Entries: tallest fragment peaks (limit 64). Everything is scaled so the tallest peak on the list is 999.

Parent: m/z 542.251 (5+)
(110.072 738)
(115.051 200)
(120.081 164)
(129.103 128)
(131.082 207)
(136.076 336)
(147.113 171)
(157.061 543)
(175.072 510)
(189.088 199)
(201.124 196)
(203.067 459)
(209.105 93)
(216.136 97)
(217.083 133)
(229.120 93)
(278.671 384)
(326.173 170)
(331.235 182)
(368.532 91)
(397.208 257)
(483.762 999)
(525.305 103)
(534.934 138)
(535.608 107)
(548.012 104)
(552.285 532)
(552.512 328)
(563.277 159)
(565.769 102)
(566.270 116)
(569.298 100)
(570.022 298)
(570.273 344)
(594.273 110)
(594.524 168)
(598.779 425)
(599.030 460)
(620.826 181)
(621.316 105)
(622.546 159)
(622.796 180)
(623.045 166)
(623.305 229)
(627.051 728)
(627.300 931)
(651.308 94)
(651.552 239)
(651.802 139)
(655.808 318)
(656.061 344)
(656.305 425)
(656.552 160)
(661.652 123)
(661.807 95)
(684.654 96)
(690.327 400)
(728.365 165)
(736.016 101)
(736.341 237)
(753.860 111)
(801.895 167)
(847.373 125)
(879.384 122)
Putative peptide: SDLDAHSDTYFNTHHPSPEQRPR, probability 90%
Molecular formula: C115H167N37O40
Monoisotopic mass: 2706.2171 Da
Explained intensity: 33%
Cleavages seen: 9 of 22
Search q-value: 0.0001
Labelled peaks: 278.67 y4^2+, 483.76 y8^2+, 552.29 y9^2+, 368.53 y9^3+, 620.83 y10^2+, 728.37 y12^2+, 801.90 y13^2+, 534.93 y13^3+, 690.33 y17^3+, 736.02 y18^3+, 203.07 b2, 175.07 a2, 110.07 immonium H, 120.08 immonium F, 136.08 immonium Y

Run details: The sample originates from Saccharomyces cerevisiae. Sample details: material: mitochondria; method: Orbitrap Exploris 480, DDA positive mode. Digestion protease: trypsin.